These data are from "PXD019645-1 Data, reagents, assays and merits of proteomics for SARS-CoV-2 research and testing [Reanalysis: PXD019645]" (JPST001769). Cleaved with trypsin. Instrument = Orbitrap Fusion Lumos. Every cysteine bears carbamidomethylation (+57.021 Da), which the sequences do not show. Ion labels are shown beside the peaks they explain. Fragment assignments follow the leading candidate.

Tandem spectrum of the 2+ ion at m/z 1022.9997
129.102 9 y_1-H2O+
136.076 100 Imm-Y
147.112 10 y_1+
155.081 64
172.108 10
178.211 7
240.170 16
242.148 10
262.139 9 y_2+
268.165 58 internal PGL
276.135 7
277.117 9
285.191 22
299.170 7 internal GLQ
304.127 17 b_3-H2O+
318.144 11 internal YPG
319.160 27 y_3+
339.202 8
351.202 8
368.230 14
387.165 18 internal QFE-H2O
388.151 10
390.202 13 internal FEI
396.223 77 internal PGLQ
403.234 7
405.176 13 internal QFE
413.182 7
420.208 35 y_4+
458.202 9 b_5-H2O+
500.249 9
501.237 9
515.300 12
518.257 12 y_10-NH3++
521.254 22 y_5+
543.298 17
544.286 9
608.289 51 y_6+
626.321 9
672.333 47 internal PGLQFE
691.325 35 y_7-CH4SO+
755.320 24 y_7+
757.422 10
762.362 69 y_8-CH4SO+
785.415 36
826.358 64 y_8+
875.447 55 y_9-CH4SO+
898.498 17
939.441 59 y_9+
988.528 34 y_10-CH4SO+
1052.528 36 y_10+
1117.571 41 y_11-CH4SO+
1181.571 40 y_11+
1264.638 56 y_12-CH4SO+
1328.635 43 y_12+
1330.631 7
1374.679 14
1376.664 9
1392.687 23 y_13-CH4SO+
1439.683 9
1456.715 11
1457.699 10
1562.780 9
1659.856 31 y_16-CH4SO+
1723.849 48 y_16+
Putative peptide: ASYPGLQFEIIAM(+15.99)STTGDK [99%]
Formula: C90H141N21O31S
Share of listed intensity explained: 75%
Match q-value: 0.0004
Measured neutral mass: 2043.985 Da
Residues whose order the peaks leave open: A1-Y3, P4-Q7